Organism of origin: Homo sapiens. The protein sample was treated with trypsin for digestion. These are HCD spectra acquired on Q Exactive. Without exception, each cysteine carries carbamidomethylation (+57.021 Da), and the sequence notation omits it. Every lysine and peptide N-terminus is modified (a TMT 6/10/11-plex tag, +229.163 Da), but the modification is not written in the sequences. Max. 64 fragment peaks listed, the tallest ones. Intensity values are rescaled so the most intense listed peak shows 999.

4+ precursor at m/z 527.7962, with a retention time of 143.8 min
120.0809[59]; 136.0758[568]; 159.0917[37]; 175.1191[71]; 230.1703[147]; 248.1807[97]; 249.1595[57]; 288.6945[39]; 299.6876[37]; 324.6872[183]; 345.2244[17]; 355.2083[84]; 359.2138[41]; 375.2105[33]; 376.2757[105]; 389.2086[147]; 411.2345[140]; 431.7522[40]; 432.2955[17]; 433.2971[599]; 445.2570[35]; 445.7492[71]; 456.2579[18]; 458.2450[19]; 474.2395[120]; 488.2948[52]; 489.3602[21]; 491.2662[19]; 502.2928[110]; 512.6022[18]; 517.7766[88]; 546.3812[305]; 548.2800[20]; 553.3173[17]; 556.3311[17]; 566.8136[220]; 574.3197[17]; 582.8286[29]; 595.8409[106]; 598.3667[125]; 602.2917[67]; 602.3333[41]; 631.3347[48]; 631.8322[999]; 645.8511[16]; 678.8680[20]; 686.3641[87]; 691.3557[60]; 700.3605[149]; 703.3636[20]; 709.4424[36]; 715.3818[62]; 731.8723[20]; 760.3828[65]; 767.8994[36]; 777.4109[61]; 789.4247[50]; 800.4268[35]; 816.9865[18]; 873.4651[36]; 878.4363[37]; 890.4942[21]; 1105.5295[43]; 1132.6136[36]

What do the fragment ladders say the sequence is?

Charge 4+ and m/z 527.7962 put the neutral mass of the precursor at 2107.156 Da.

The y series is read from the C-terminus and starts from water plus a proton (19.018):
y1 376.2757: +357.2579 = K(+229.16)
y2 433.2971: +57.0214 = G
y3 546.3812: +113.0841 = L/I
y4 709.4424: +163.0612 = Y
Mass difference, last y ion to MH+: 1398.72 = a gap of unknown composition

Series: b; read from: N-terminus; start: a proton (1.007):
b1 359.2138: +358.2065 = E with the terminal +229.16
b2 474.2395: +115.0257 = D
b3 602.2917: +128.0522 = Q
b4 715.3818: +113.0901 = L/I

Across the two ladders, b 715.3818 to the complement of y 709.4424: 684.35 = a gap of unknown composition

Result: EDQL[684.35]YLGK, incomplete where a mass is shown. I and L are not distinguished.

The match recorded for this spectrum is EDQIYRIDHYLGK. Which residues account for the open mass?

684.35: YRIDH, 684.334 by calculation
Its calculated mass is 2107.147 Da, and the precursor gives 2107.156.

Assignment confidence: very strong
Peak labels: 136.08 -> Imm-Y, 230.17 -> whole tag, 359.21 -> b1, 376.28 -> y1, 433.30 -> y2, 474.24 -> b2, 517.78 -> b6^2, 546.38 -> y3, 548.28 -> int. YRID, 574.32 -> b7^2, 602.29 -> b3, 631.83 -> b8^2, 691.36 -> b9-H2O^2, 700.36 -> b9^2, 709.44 -> y4, 715.38 -> b4